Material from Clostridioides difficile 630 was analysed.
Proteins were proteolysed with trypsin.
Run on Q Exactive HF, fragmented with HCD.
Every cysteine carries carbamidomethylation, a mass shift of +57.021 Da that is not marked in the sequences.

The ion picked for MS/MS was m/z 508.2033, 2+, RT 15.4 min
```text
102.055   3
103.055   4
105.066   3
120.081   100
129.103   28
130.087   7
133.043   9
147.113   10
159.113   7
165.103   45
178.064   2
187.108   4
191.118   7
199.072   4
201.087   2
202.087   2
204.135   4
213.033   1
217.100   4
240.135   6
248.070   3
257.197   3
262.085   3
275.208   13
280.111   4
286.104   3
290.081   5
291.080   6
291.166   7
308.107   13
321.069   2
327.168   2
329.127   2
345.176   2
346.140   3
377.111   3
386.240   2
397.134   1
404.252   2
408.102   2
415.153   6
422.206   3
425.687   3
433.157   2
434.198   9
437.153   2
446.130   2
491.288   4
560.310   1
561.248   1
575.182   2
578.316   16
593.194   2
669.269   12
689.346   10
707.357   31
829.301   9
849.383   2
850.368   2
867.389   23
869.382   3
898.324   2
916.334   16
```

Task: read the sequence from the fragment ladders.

The precursor at m/z 508.2033, charge 2+, has a neutral mass of 1014.392 Da.

y series (read from the C-terminus; start 19.018, water plus a proton):
y1 147.113: +128.095 = K
y2 204.135: +57.022 = G
y3 291.166: +87.031 = S
y4 422.206: +131.040 = M
y6 669.269: +247.063 = a gap that may be C(+57.02) + S (this step gives no order)
y7 829.301: +160.032 = C(+57.02)
y8 916.334: +87.033 = S
Delta mass, final y ion to intact peptide (MH+): 99.07 = V

Sequence with mass gaps: VSC[gap 247.063]MSGK.

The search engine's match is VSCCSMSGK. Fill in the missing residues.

The gap of 247.063 is C[Carbamidomethyl]S, calculated 247.063.
The peptide's calculated mass is 1014.393 Da.

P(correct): 99%
Ion assignments:
129.10  y1-18
130.09  y1-17
133.04  immonium C(cam)
147.11  y1
159.11  a2
187.11  b2
204.14  y2
291.17  y3
329.13  b3-18
415.15  y7^2
422.21  y4
669.27  y6
829.30  y7
898.32  y8-18
916.33  y8